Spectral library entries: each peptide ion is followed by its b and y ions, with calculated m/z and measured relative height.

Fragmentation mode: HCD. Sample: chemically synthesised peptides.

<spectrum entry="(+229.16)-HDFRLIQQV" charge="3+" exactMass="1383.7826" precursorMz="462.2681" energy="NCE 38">
<moz>118.0863 184.1182 241.6317 246.1448 367.2291 393.2164 449.7585 482.2561 506.3005 570.3298 629.3245 634.3591 898.5096 1011.5937</moz>
<y>180 110 40 20 120 999 519 679 490 420 40 70 10 20</y>
<ion>"y1" "b1²⁺" "b2²⁺" "y2" "b1" "b4²⁺" "b5²⁺" "b2" "b6²⁺" "b7²⁺" "b3" "b8²⁺" "b5" "b6"</ion>
</spectrum>

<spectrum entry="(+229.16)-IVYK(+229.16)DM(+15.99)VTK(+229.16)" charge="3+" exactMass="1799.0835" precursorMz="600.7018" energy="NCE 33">
<moz>343.2543 376.2757 442.3227 477.3234 481.8256 539.3391 576.3918 598.3597 605.3860 612.8568 662.3910 679.8914 712.9148 723.4272 729.4255 838.4542</moz>
<y>250 285 178 107 107 999 143 71 71 71 71 178 36 214 321 71</y>
<ion>"b1" "y1" "b2" "y2" "b4²⁺" "b5²⁺" "y3" "y6²⁺" "b3" "b6²⁺" "b7²⁺" "y7²⁺" "b8²⁺" "y4" "y8²⁺" "y5"</ion>
</spectrum>

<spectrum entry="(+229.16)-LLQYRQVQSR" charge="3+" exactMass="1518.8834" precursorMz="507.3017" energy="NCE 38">
<moz>175.1190 262.1510 343.2543 387.2225 390.2096 452.2843 456.3383 468.7541 489.2780 516.3136 532.7834 565.8478 584.3969 589.3254 617.3365 629.8771 673.3931 747.4603</moz>
<y>816 283 666 33 450 516 999 117 549 400 117 416 733 466 716 649 416 150</y>
<ion>"y1" "y2" "b1" "y6²⁺" "y3" "b5²⁺" "b2" "y7²⁺" "y4" "b6²⁺" "y8²⁺" "b7²⁺" "b3" "y9²⁺" "y5" "b8²⁺" "b9²⁺" "b4"</ion>
</spectrum>

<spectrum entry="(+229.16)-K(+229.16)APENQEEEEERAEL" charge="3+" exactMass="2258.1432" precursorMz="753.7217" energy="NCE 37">
<moz>294.2177 329.7362 442.7839 488.2827 499.8054 563.8347 587.4281 617.3253 628.3560 658.4652 692.8773 746.3679 757.3986 821.9199 875.4105 886.4412 1004.4531 1133.4957 1375.5972 1601.6925</moz>
<y>589 929 999 240 569 899 629 709 809 280 809 400 689 440 509 350 420 470 370 350</y>
<ion>"b1²⁺" "b2²⁺" "b4²⁺" "y4" "b5²⁺" "b6²⁺" "b1" "y5" "b7²⁺" "b2" "b8²⁺" "y6" "b9²⁺" "b10²⁺" "y7" "b11²⁺" "y8" "y9" "y11" "y13"</ion>
</spectrum>

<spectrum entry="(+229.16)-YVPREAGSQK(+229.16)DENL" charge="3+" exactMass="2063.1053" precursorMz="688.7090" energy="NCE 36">
<moz>132.1019 246.1448 373.2315 393.2336 437.7528 492.3019 501.7821 545.2982 595.8144 609.3275 786.9126 836.4468 845.4698 847.4723 909.9911 975.5308 1062.5629 1119.5844 1190.6215 1319.6641</moz>
<y>62 94 281 531 187 999 62 31 31 62 187 125 62 125 31 62 62 94 62 62</y>
<ion>"y1" "y2" "b4²⁺" "b1" "b5²⁺" "b2" "b7²⁺" "b8²⁺" "y9²⁺" "b9²⁺" "y12²⁺" "y13²⁺" "b11²⁺" "y5" "b12²⁺" "y6" "y7" "y8" "y9" "y10"</ion>
</spectrum>

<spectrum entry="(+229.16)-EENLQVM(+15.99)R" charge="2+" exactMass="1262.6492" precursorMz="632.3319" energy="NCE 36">
<moz>175.1190 359.2128 488.2554 602.2983 715.3824 776.4083 843.4410 905.4509 942.5094 1089.5448</moz>
<y>410 190 190 719 529 30 999 30 390 30</y>
<ion>"y1" "b1" "b2" "b3" "b4" "y6" "b5" "y7" "b6" "b7"</ion>
</spectrum>

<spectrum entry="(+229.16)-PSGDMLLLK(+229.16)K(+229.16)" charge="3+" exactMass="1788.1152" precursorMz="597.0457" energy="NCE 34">
<moz>367.2704 376.2757 414.2550 423.8125 480.3545 536.8965 586.3034 602.4168 688.4410 707.4306 717.3439 731.9570 733.5336 830.4280 846.6177 943.5120 959.7018 1056.5961 1072.7858 1203.8263 1462.9067</moz>
<y>120 829 130 190 250 160 999 759 190 210 450 130 350 450 380 360 310 180 130 100 120</y>
<ion>"y2²⁺" "y1" "b2" "y3²⁺" "y4²⁺" "y5²⁺" "b4" "y6²⁺" "y8²⁺" "b9²⁺" "b5" "y9²⁺" "y2" "b6" "y3" "b7" "y4" "b8" "y5" "y6" "y9"</ion>
</spectrum>

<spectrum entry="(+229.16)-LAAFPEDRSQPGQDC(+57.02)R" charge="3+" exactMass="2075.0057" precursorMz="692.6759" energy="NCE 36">
<moz>175.1190 335.1496 343.2543 366.6583 414.2914 450.1765 485.3285 552.2542 565.3138 578.2351 608.8298 609.7676 632.3969 635.2566 672.8591 721.3855 722.8153 732.3093 749.8962 796.3495 813.9255 831.8681 858.4922 860.3679 867.3867 871.4390 947.4000 951.4543 973.5192</moz>
<y>300 999 285 57 214 29 400 385 143 14 43 442 542 43 214 29 100 442 71 57 71 71 185 57 285 628 143 100 143</y>
<ion>"y1" "y2" "b1" "y6²⁺" "b2" "y3" "b3" "y9²⁺" "b8²⁺" "y4" "b9²⁺" "y10²⁺" "b4" "y5" "b10²⁺" "b11²⁺" "y12²⁺" "y6" "b12²⁺" "y13²⁺" "b13²⁺" "y14²⁺" "b6" "y7" "y15²⁺" "b14²⁺" "y8" "b15²⁺" "b7"</ion>
</spectrum>

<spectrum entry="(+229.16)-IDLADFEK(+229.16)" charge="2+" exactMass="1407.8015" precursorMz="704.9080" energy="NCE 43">
<moz>343.2543 376.2757 458.2812 505.3183 571.3653 642.4024 652.3867 757.4293 767.4137 838.4508 904.4977 951.5349 1033.5403 1066.5618</moz>
<y>220 659 999 170 250 110 340 480 100 120 60 80 80 80</y>
<ion>"b1" "y1" "b2" "y2" "b3" "b4" "y3" "b5" "y4" "y5" "b6" "y6" "b7" "y7"</ion>
</spectrum>

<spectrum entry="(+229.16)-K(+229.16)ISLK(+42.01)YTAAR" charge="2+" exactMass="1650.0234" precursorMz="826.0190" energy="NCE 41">
<moz>175.1190 246.1561 317.1932 418.2408 535.8705 581.3042 587.4281 617.4022 667.9260 700.5121 751.4097 787.5442 864.4938 900.6282 951.5258 1064.6099 1070.7338 1233.7971 1476.9191</moz>
<y>909 80 120 120 999 100 549 290 110 200 110 260 110 230 120 180 140 100 90</y>
<ion>"y1" "y2" "y3" "y4" "b5²⁺" "y5" "b1" "b6²⁺" "b7²⁺" "b2" "y6" "b3" "y7" "b4" "y8" "y9" "b5" "b6" "b9"</ion>
</spectrum>

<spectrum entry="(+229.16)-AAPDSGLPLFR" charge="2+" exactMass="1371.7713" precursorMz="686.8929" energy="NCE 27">
<moz>175.1190 301.2073 372.2444 532.3242 584.3242 728.3776 789.4617 841.4617 1001.5414 1051.5985 1072.5786 1198.6670</moz>
<y>350 529 829 120 999 110 909 380 390 80 180 50</y>
<ion>"y1" "b1" "b2" "y4" "b4" "b6" "y7" "b7" "y9" "b9" "y10" "b10"</ion>
</spectrum>